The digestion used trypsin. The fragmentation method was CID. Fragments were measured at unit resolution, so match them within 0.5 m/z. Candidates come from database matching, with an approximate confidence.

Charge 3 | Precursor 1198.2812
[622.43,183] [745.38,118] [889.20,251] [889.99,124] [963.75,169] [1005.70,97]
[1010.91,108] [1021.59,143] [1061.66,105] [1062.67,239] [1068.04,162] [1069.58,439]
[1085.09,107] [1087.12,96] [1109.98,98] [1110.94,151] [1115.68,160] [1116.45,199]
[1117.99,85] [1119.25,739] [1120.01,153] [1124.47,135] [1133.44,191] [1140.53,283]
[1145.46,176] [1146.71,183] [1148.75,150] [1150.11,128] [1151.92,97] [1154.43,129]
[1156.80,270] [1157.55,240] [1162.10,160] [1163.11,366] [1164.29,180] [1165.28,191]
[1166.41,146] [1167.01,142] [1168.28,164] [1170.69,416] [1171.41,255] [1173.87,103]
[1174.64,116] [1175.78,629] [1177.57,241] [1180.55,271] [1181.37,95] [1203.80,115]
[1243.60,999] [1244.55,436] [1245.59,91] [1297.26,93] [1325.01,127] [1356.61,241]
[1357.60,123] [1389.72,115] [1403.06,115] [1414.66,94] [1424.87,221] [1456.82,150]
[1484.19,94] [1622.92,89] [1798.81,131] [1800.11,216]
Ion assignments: 745.38 is y7, 1146.71 is y11, 1243.60 is y12 +P, 622.43 is y12++, 1356.61 is y13 +I, 963.75 is b18++, 1069.58 is b20++ +IV, 1119.25 is b21++ +V, 1175.78 is b22++ +I, 1424.87 is b27++, 1622.92 is b31++, 1116.45 is b10-H2O, 1177.57 is a11, 1244.55 is y12 13C, 1357.60 is y13 13C
Proposed peptide: VIDDSTINEFAGHNDAILIVVIPAMQAPEVASSR [90%]
Molecular formula: C157H254N42O52S
Error: -0.7 ppm
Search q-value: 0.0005
Neutral mass: 3591.822 Da